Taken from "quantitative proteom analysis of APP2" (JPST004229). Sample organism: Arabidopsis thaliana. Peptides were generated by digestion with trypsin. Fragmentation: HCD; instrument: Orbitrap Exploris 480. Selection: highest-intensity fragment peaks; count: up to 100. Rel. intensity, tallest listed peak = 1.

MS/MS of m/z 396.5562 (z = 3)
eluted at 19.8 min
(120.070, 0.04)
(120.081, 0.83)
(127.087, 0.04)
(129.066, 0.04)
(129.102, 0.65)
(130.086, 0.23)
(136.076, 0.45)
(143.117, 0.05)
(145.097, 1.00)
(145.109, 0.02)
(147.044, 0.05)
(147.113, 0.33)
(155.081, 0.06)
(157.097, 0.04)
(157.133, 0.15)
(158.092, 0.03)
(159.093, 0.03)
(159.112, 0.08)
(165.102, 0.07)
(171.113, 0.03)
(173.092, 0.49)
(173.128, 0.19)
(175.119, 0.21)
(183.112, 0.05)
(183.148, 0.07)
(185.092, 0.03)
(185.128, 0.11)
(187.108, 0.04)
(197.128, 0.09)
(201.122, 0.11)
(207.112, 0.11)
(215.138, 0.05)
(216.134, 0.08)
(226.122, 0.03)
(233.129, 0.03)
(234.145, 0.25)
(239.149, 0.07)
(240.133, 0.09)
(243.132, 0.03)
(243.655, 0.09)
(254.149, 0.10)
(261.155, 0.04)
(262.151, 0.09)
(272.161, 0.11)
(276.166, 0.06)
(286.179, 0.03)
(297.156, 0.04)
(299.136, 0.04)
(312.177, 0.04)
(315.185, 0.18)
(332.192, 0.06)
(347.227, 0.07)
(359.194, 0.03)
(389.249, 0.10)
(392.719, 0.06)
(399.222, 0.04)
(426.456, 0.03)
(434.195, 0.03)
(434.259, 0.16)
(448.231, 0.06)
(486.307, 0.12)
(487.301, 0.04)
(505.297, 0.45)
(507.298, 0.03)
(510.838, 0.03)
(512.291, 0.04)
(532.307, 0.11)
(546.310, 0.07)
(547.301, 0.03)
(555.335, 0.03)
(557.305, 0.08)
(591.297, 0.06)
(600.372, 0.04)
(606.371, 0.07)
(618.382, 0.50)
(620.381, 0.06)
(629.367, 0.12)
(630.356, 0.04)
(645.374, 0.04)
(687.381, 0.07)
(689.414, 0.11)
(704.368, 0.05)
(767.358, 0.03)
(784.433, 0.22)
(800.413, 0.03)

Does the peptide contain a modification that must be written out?
No, none.

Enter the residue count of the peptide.
Number of residues: 11.

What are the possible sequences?
1. FQKPGGSPITR [99%]

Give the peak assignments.
imm. F = 120.081, y1-NH3+ = 158.092, y1+ = 175.119, y4++ = 243.655, y8+++ = 262.151, y2+ = 276.166, y3+ = 389.249, y8++ = 392.719, y4+ = 486.307, y6+ = 630.356, y7+ = 687.381, y8+ = 784.433